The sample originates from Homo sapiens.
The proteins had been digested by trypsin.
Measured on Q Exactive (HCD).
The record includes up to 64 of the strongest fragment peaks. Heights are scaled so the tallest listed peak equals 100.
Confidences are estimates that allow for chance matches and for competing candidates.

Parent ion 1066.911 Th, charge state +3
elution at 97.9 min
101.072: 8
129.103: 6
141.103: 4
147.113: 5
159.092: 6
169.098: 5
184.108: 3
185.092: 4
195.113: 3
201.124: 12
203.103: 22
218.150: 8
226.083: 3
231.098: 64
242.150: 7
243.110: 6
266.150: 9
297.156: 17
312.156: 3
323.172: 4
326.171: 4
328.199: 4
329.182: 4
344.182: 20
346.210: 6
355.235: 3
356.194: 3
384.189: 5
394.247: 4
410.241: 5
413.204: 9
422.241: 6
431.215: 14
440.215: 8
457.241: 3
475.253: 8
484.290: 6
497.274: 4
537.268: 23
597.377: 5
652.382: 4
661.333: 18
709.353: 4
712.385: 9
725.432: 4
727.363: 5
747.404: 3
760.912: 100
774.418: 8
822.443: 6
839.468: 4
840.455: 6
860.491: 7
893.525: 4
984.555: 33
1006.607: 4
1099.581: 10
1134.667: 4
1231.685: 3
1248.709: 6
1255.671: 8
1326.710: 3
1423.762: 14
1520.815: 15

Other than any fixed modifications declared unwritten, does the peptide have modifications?
Yes. What should be reported: a diglycine remnant of ubiquitin on K9.

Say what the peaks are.
  147.113 y_1 +K
  218.150 y_2 +A
  346.210 y_3 +Q
  475.253 y_4 +E
  661.333 y_5 +W
  774.418 y_6 +I
  984.555 y_8 +PI
  1099.581 y_9 +D
  1255.671 y_11 +GV
  1326.710 y_12 +A
  1423.762 y_13 +P
  712.385 y_13(2+)
  1520.815 y_14 +P
  760.912 y_14(2+)
  231.098 b_2 +TE
  344.182 b_3 +L
  431.215 b_4 +S
  727.363 b_7 +PAQ
  840.455 b_8 +I
  129.103 y_1-18
  201.124 y_2-17
  328.199 y_3-18
  329.182 y_3-17
  457.241 y_4-18
  326.171 b_3-18
  413.204 b_4-18
  709.353 b_7-18
  822.443 b_8-18
  203.103 a_2
  141.103 internal-PA-28
  169.098 internal-PA
  185.092 internal-SP
  195.113 internal-PP
  242.150 internal-QI
  243.110 internal-QN
  266.150 internal-PPA
  297.156 internal-PAQ
  312.156 internal-VDP
  323.172 internal-PPAG
  355.235 internal-QLL
  356.194 internal-LQN
  384.189 internal-SPAQ
  410.241 internal-PAQI
  422.241 internal-PPAGV
  440.215 internal-PAGVD
  484.290 internal-QIK(gg)
  537.268 internal-PPAGVD
  597.377 internal-IK(gg)QL
  652.382 internal-PAQIK(gg)
  101.072 imm Q
  159.092 imm W

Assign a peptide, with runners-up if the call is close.
TELSPAQIK(gg)QLLQNPPAGVDPIIWEQAK (99%)

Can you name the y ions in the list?
y1, y2, y3, y4, y5, y6, y8, y9, y11, y12, y13 and y14.

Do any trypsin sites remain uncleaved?
Missed cleavages: none.

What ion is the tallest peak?
The peak at m/z 760.912 is the ion y_14(2+), which here means the last 14 residues (PPAGVDPIIWEQAK), charge 2+.

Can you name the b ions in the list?
b2, b3, b4, b7 and b8.